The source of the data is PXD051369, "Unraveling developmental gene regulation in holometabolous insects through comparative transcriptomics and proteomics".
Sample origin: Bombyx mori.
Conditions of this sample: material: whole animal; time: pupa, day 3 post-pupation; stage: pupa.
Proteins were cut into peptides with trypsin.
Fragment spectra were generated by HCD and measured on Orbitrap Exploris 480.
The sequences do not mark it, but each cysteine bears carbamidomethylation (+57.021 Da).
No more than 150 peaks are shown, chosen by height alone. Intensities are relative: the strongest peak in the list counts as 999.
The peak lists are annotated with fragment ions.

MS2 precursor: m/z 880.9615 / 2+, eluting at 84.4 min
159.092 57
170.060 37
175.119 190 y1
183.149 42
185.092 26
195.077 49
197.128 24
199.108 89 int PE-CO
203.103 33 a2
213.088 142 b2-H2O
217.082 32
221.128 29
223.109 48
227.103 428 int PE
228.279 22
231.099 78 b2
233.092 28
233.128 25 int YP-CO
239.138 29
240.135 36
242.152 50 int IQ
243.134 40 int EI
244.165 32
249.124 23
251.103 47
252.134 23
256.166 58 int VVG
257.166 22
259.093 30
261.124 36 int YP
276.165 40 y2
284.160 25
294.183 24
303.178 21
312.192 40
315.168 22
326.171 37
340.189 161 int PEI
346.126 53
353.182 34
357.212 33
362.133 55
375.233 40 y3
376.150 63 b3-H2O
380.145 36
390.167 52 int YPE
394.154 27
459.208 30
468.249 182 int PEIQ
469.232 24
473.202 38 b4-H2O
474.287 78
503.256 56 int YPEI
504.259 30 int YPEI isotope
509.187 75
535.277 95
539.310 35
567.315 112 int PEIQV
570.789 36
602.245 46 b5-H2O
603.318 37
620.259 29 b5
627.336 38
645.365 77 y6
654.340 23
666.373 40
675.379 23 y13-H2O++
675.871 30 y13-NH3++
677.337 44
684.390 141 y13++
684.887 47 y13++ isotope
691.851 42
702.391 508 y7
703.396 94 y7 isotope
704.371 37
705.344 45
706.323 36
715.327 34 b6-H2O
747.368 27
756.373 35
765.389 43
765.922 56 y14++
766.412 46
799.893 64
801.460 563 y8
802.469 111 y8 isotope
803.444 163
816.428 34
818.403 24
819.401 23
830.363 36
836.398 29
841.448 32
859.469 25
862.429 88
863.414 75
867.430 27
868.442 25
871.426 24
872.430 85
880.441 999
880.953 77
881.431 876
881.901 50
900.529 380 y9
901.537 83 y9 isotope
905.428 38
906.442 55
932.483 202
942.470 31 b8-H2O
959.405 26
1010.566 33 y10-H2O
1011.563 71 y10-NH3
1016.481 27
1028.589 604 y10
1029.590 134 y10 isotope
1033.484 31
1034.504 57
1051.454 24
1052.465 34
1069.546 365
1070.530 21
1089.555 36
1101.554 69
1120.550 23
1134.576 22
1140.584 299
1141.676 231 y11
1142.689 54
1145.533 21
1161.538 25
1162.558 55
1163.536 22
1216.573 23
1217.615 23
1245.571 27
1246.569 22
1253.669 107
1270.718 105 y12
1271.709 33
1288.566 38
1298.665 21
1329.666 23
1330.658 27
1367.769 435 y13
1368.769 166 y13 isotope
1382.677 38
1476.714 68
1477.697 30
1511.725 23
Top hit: ETYPEIQVVGGNVVTR
Confidence: 99%
Formula: C77H125N21O26
Precursor error: -1.1 ppm
Matched intensity: 47%
Cleavages seen: 12 of 15
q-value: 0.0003
Source protein: Inosine-5'-monophosphate dehydrogenase (A0A8R1WKZ1)
Species: Bombyx mori
Order not shown by the fragments: E1-T2, G11-V13